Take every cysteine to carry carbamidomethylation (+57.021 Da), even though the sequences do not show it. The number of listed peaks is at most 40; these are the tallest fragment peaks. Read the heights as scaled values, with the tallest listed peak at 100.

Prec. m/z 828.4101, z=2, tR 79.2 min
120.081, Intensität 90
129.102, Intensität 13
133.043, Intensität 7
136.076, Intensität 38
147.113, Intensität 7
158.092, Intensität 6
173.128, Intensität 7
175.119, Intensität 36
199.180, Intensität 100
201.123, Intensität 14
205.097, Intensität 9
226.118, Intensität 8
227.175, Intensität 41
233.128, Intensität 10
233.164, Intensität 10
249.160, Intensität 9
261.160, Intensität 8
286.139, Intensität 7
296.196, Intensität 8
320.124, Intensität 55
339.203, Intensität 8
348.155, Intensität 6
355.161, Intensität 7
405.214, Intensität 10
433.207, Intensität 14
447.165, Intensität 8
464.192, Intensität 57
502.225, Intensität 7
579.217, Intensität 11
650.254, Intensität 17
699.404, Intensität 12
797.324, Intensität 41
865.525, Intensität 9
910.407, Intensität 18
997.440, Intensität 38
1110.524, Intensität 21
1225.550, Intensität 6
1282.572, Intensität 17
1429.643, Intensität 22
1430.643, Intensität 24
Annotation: 199.180 [a2] | 120.081 [immonium F] | 464.192 [y3] | 320.124 [int(FGD)] | 227.175 [b2] | 797.324 [y6] | 997.440 [y8] | 175.119 [y1] | 1430.643 [y12 13C] | 1429.643 [y12] | 1110.524 [y9] | 910.407 [y7] | 650.254 [y5] | 1282.572 [y11] | 433.207 [int(IFGD)] | 201.123 [int(LS)] | 579.217 [y4] | 233.164 [int(IF-CO)] | 205.097 [int(FG)] | 447.165 [y3-NH3] | 261.160 [int(IF)] | 286.139 [int(GDL)] | 173.128 [int(LS-CO)] | 133.043 [immonium C(cam)] | 1225.550 [y10] | 158.092 [y1-NH3]
Interpretation: IIFGDLSIFADCER (prob. 0.99)
Mods: only the fixed ones
Elemental formula: C74H114N18O23S
Calculated monoisotopic mass: 1654.8025 Da
Precursor error: +1.9 ppm
Matched intensity: 82%
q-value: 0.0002
Organism: Treponema denticola
Observed mass: 1654.806 Da
Order not fixed by the main ion series: C12-E13

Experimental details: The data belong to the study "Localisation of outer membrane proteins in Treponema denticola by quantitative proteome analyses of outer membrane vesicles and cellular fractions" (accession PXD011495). The material is from Treponema denticola ATCC 35405. Sample details: strain: ATCC 35405. Proteins were digested with trypsin. Instrument = Q Exactive.